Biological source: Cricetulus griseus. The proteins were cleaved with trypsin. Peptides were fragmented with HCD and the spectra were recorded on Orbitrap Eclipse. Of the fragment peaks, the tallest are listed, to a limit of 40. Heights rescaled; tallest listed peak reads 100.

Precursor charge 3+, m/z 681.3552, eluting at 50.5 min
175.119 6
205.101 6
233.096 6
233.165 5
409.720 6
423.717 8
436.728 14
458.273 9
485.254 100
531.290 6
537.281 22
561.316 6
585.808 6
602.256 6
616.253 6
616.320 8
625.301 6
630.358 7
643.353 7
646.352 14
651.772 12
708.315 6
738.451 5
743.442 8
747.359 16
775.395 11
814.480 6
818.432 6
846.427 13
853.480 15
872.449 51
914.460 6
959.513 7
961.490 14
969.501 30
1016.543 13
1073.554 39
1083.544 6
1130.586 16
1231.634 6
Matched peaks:
m/z 175.119: y(1)
m/z 458.273: y(4)
m/z 646.352: y(6)
m/z 775.395: y(7)
m/z 872.449: y(8)
m/z 436.728: y(8)++
m/z 969.501: y(9)
m/z 485.254: y(9)++
m/z 1083.544: y(10)
m/z 747.359: b(6)
m/z 846.427: b(7)
m/z 423.717: b(7)++
m/z 959.513: b(8)
m/z 1073.554: b(9)
m/z 537.281: b(9)++
m/z 585.808: b(10)++
m/z 233.165: a(2)
m/z 818.432: a(7)
m/z 561.316: PHVLN internal
Rank 1: LFDHPHVLNPPESTPVSR
Chance of being right: 0.99
Runners-up: none found
Error: +2.8 ppm
Explained intensity: 68%
Neutral mass: 2041.044 Da